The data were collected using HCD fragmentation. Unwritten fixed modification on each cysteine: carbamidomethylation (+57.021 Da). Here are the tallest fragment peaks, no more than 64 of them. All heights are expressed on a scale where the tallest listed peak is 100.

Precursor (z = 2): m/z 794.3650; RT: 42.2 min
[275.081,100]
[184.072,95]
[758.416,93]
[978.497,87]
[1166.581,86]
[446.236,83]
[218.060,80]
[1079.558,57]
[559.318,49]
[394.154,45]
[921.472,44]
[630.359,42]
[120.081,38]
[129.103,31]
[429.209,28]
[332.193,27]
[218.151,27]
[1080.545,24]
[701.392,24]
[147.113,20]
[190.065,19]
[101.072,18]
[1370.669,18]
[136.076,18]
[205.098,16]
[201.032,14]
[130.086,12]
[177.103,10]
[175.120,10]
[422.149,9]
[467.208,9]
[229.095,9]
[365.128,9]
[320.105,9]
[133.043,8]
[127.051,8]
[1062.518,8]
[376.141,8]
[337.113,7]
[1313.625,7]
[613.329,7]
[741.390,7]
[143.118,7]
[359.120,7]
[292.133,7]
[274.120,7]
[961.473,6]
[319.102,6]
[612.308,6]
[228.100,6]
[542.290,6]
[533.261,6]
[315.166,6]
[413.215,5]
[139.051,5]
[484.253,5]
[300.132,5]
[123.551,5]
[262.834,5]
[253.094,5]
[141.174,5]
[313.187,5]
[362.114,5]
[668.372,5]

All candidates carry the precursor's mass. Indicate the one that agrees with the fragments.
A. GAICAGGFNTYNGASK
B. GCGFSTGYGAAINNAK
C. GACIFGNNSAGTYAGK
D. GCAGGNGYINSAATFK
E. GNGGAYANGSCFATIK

Choose B, GCGFSTGYGAAINNAK. How many b and y ions match? 1 for A, 16 for B, 1 for C, 3 for D and 2 for E.

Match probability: 0.99
Fragment annotation: 120.081 = imm(F); 129.103 = y1-H2O; 130.086 = y1-NH3; 133.043 = imm(C(cam)); 136.076 = imm(Y); 147.113 = y1; 177.103 = internal GF-CO; 190.065 = a2; 205.098 = internal GF; 218.060 = b2; 218.151 = y2; 229.095 = internal NN; 275.081 = b3; 300.132 = internal NNA; 313.187 = internal GAAI; 315.166 = y3-NH3; 332.193 = y3; 365.128 = internal CGF; 394.154 = a4; 413.215 = internal AINN; 422.149 = b4; 429.209 = y4-NH3; 446.236 = y4; 542.290 = y5-NH3; 559.318 = y5; 613.329 = y6-NH3; 630.359 = y6; 701.392 = y7; 741.390 = y8-NH3; 758.416 = y8; 921.472 = y9; 961.473 = y10-NH3; 978.497 = y10; 1062.518 = y11-NH3; 1079.558 = y11; 1166.581 = y12; 1370.669 = y14